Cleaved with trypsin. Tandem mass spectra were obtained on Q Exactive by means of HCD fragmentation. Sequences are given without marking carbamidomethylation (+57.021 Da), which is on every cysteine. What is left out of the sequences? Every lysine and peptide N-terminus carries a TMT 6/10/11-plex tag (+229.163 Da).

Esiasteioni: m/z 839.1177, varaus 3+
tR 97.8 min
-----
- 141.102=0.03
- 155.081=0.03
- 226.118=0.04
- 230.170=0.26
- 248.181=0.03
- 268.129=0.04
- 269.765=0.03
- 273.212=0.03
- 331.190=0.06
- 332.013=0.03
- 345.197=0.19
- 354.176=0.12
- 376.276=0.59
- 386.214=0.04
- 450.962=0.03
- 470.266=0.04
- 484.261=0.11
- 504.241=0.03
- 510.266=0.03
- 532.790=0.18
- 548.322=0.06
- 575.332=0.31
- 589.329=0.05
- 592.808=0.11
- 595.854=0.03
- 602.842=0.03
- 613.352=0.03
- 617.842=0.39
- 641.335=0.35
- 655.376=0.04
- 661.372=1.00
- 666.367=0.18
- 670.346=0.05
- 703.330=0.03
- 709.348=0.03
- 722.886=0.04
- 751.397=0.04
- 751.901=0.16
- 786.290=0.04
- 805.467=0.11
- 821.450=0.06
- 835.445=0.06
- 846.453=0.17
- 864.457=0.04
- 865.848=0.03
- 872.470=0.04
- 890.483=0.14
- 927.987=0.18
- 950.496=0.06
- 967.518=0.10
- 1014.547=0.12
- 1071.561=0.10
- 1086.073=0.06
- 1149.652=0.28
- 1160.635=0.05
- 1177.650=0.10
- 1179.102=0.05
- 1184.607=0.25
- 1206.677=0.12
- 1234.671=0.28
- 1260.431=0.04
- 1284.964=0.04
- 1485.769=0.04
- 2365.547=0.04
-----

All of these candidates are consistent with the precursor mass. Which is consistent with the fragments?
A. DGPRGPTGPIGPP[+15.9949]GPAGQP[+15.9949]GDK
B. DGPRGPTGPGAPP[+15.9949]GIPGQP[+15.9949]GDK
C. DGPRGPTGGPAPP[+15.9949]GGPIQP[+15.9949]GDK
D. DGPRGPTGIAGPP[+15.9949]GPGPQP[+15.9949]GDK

A, namely DGPRGPTGPIGPP[+15.9949]GPAGQP[+15.9949]GDK. Matched b and y ions by option: 25 for A, 13 for B, 10 for C and 10 for D.

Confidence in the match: fairly high
Fragment ions: {"155.081": "int GP", "226.118": "int GPA", "230.170": "cleaved tag", "268.129": "int GPP[+15.9949]", "331.190": "y4 2+", "345.197": "b1", "354.176": "int PAGQ", "376.276": "y1", "386.214": "y5-H2O 2+", "484.261": "b8 2+", "532.790": "b9 2+", "548.322": "y3", "589.329": "b10 2+", "592.808": "y10 2+", "617.842": "b11 2+", "641.335": "y11 2+", "655.376": "b4", "661.372": "y4", "666.367": "b12 2+", "722.886": "b13 2+", "751.397": "b14 2+", "835.445": "b16 2+", "846.453": "y6", "927.987": "b18 2+", "950.496": "b8-NH3", "967.518": "b8", "1014.547": "y8", "1071.561": "y9", "1086.073": "y21 2+", "1149.652": "a10", "1160.635": "b10-NH3", "1177.650": "b10", "1184.607": "y10", "1206.677": "a11", "1234.671": "b11"}